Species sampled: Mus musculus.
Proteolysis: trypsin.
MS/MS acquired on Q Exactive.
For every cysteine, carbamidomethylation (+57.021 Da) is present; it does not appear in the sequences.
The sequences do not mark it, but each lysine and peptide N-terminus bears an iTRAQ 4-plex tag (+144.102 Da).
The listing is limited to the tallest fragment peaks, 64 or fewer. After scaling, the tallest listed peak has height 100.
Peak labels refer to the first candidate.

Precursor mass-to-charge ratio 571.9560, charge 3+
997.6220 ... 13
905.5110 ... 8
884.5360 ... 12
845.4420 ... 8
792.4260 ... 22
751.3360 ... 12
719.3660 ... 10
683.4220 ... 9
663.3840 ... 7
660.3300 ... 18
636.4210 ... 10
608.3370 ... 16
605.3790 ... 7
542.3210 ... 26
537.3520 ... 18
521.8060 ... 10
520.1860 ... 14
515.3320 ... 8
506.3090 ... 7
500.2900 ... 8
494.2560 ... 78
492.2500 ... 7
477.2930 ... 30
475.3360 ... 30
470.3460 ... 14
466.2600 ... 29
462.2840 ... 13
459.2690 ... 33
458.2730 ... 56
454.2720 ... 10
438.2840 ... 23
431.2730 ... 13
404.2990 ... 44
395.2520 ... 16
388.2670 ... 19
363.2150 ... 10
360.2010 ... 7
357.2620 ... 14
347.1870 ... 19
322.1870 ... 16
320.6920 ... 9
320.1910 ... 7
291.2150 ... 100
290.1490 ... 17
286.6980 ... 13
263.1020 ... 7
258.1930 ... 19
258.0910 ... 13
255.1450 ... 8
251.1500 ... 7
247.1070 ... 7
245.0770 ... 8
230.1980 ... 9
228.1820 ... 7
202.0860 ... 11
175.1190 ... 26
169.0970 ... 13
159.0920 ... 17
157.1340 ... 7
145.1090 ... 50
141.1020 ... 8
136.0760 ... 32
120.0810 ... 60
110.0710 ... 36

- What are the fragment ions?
    291.2150 y(1)+
  404.2990 y(2)+
  475.3360 y(3)+
  286.6980 y(4)++
  347.1870 b(2)+
  494.2560 b(3)+
  751.3360 b(5)+
  683.4220 y(5)-H2O+
  466.2600 a(3)+
  520.1860 internal-PCFD
  120.0810 Imm-F
  145.1090 whole tag

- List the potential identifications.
  MAFPCFDEPALK
P(correct): 0.99

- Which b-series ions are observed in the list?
  b2, b3 and b5.

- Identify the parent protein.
  Endoplasmic reticulum aminopeptidase 1 (Erap1, Q9EQH2), residues 178 to 189; it is shared, with other genes numbering 1.